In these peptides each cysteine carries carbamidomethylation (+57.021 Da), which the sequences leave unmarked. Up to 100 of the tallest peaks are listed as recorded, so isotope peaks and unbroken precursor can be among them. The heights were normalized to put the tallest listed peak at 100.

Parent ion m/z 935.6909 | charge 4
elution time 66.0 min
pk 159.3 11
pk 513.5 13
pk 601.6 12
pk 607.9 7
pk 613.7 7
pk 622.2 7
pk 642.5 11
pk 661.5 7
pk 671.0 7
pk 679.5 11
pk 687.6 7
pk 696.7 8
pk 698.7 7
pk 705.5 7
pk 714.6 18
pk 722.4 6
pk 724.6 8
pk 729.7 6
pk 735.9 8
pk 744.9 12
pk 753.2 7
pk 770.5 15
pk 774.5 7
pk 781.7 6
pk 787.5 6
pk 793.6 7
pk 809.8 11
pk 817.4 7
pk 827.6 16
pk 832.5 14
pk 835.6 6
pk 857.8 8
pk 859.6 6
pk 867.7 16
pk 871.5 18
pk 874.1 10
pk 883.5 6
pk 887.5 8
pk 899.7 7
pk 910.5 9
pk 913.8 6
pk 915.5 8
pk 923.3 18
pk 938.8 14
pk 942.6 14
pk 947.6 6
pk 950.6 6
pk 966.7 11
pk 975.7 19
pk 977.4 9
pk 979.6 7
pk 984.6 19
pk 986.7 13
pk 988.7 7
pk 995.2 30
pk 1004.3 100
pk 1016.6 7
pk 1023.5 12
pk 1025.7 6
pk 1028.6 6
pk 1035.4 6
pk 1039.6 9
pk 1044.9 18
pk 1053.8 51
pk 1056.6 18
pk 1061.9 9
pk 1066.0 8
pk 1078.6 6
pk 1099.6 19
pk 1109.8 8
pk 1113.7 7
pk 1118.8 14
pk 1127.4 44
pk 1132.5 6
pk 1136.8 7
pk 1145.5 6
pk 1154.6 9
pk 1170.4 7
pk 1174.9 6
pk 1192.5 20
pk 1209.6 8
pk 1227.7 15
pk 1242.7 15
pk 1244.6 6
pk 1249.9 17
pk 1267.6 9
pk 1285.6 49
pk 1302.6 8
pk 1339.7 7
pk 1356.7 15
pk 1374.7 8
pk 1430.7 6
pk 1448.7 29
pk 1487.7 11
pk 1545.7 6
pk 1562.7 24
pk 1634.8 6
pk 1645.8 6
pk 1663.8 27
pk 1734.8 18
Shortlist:
* ITKEEILDNWNMFVGSQATNYGEDLTKEHDEL [99%]
Modified residues: none
Formula: C163H247N41O58S
Error: -0.4 ppm
Matched intensity: 54%
Source protein: Reticulocalbin-3 (RCN3, A0A6J0TQ85)
Location: 291-322
Species: Pogona vitticeps
Neutral mass: 3738.734 Da
Identified fragments: 1004.3 [y(18)^2+], 1053.8 [y(19)^2+], 1285.6 [y(11)], 1127.4 [y(20)^2+], 1448.7 [y(12)], 1663.8 [y(14)], 1562.7 [y(13)], 1192.5 [y(21)^2+], 1099.6 [y(9)], 975.7 [y(17)^2+], 984.6 [y(8)], 1056.6 [b(9)], 714.6 [b(6)], 1734.8 [y(15)], 871.5 [y(7)], 1249.9 [y(22)^2+], 867.7 [b(14)^2+], 827.6 [b(7)], 1242.7 [b(10)], 1356.7 [b(11)], 770.5 [y(6)], 942.6 [b(8)], 832.5 [y(14)^2+], 966.7 [y(17)-H2O^2+ or y(8)-H2O], 642.5 [y(5)], 159.3 [W immonium], 1487.7 [b(12)], 1267.6 [y(11)-H2O], 1339.7 [b(11)-NH3], 1430.7 [y(12)-H2O], 1545.7 [y(13)-NH3], 1645.8 [y(14)-H2O], 1028.6 [a(9)]

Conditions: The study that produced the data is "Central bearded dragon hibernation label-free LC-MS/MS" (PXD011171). The sample analysed here came from Pogona vitticeps. The sample was digested using trypsin. The instrument was Orbitrap Fusion Lumos. The fragment scans are low resolution (about ±0.5 m/z).